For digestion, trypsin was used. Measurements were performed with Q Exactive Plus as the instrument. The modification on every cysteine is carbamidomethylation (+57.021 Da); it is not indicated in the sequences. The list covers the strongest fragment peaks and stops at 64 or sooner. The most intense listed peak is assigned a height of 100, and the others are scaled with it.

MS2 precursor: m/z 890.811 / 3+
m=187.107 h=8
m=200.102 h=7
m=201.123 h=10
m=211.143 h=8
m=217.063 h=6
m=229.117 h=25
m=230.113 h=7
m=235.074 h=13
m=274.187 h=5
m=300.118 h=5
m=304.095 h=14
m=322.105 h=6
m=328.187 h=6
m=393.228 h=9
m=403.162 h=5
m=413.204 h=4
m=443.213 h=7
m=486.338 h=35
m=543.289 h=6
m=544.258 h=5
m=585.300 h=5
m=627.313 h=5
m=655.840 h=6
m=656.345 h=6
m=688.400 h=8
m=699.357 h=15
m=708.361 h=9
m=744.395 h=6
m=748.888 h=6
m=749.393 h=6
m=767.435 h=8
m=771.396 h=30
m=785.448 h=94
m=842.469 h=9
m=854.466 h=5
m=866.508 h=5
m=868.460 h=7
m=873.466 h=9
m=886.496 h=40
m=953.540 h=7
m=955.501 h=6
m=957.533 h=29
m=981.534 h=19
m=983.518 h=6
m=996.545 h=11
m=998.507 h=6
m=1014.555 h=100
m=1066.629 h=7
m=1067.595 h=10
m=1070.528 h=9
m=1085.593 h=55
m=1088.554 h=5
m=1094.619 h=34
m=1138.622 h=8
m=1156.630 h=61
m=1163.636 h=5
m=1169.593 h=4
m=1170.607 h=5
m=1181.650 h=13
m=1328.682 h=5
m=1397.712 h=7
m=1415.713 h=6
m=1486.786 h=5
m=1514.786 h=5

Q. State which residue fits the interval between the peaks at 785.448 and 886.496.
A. The gap is 101.048, which matches threonine (T), residue mass 101.048.

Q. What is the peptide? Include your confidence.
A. LDVDTARPLLSM[+15.9949]SVAAGATPSDLVVR (confident, 99%)

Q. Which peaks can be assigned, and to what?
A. int SV 187.11, int AAG 200.10, a2 201.12, int PL 211.14, int SM[+15.9949]-H2O 217.06, b2 229.12, int GAT 230.11, int SM[+15.9949] 235.07, y2 274.19, int PSD 300.12, int SM[+15.9949]S-H2O 304.10, int SM[+15.9949]S 322.11, b3 328.19, y7^2 393.23, int PSDL 413.20, b4 443.21, y4 486.34, b5 544.26, b12-H2O^2 655.84, b12-H2O^2 M+1 656.35, y6 688.40, b13-H2O^2 699.36, b13^2 708.36, b14-H2O^2 748.89, b14-H2O^2 M+1 749.39, y7-H2O 767.44, b7 771.40, y7 785.45, y8 886.50, a9 953.54, y9 957.53, b9 981.53, y10-H2O 996.55, y10 1014.56, a10 1066.63, y11 1085.59, b10 1094.62, y12-H2O 1138.62, y12 1156.63, b11-H2O 1163.64, b11 1181.65, b12 1328.68, b13-H2O 1397.71, b13 1415.71, a14 1486.79, b14 1514.79

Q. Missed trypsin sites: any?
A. The peptide contains none.

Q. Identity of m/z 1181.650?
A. That's b11 at m/z 1181.650, in other words the first 11 residues (LDVDTARPLLS), charge 1+.